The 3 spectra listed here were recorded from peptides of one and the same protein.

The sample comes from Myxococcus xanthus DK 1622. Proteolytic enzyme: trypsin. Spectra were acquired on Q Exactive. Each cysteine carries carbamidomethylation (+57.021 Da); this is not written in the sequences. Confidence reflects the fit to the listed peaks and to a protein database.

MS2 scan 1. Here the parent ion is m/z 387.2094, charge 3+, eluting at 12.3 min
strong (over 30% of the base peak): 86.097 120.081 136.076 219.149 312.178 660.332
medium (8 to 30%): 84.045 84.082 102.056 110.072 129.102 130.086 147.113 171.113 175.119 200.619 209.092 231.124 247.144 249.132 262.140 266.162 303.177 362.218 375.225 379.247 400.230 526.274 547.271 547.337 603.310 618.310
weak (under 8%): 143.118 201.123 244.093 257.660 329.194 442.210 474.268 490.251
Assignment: KHIYAGDLDK (very strong, 99%)
Ion assignments: {"86.097": "imm(L/I)", "136.076": "imm(Y)", "84.082": "imm(K-NH3)", "262.140": "y2+", "129.102": "y1-H2O+", "147.113": "y1+", "249.132": "b2-NH3+", "547.271": "y5+", "110.072": "imm(H)", "618.310": "y6+", "362.218": "b3-NH3+", "130.086": "y1-NH3+", "375.225": "y3+", "266.162": "b2+", "379.247": "b3+", "490.251": "y4+", "244.093": "internal-AGD"}

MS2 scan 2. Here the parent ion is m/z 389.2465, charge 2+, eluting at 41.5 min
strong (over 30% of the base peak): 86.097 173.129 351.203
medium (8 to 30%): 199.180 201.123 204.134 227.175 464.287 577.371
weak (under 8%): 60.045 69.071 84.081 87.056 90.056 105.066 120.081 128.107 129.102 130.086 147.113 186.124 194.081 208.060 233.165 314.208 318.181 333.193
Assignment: SIILFGK (very strong, 99%)
Ion assignments: {"173.129": "a2+", "86.097": "imm(L/I)", "351.203": "y3+", "204.134": "y2+", "577.371": "y5+", "201.123": "b2+", "464.287": "y4+", "227.175": "internal-II", "199.180": "internal-II-CO", "147.113": "y1+", "129.102": "y1-H2O+", "60.045": "a1+", "120.081": "imm(F)", "186.124": "y2-H2O+", "84.081": "imm(K-NH3)", "130.086": "y1-NH3+", "333.193": "y3-H2O+", "318.181": "internal-LFG", "314.208": "b3+"}

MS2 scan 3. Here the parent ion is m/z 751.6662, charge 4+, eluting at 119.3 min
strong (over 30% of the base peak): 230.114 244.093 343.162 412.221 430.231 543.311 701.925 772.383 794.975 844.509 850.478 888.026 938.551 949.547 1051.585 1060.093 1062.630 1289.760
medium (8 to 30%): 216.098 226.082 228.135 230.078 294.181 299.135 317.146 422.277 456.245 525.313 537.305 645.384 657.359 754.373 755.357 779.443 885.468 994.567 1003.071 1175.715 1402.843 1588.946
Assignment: TQSLINDINETSVSVLNLIVANKDKFK (very strong, 99%)
Ion assignments: {"794.975": "y14++", "230.114": "b2+", "772.383": "b7+", "888.026": "y16++", "938.551": "y17++", "1060.093": "y19++", "949.547": "y8+", "1062.630": "y9+", "412.221": "b4-H2O+", "844.509": "y15++", "850.478": "y7+", "244.093": "internal-NE", "1289.760": "y11+", "430.231": "b4+", "343.162": "internal-IND", "543.311": "b5+", "701.925": "y12++", "1051.585": "y19-NH3++", "1402.843": "y12+", "317.146": "b3+", "230.078": "internal-ND", "228.135": "internal-IN", "299.135": "b3-H2O+", "1003.071": "y18++", "294.181": "y2+", "226.082": "internal-NE-H2O", "422.277": "y3+", "779.443": "y6+", "1175.715": "y10+", "754.373": "b7-H2O+", "1588.946": "y14+", "216.098": "internal-QS", "755.357": "b7-NH3+", "456.245": "internal-LIND", "657.359": "b6+", "885.468": "b8+", "645.384": "y11++", "994.567": "y18-NH3++", "537.305": "y4+"}

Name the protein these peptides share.
MotA/TolQ/ExbB proton channel family protein (MXAN_6862, Q1CX94).

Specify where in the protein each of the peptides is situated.
SIILFGK (55-61), KHIYAGDLDK (75-84), TQSLINDINETSVSVLNLIVANKDKFK (207-233).

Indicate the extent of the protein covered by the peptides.
They cover 44 of 245 residues (18%).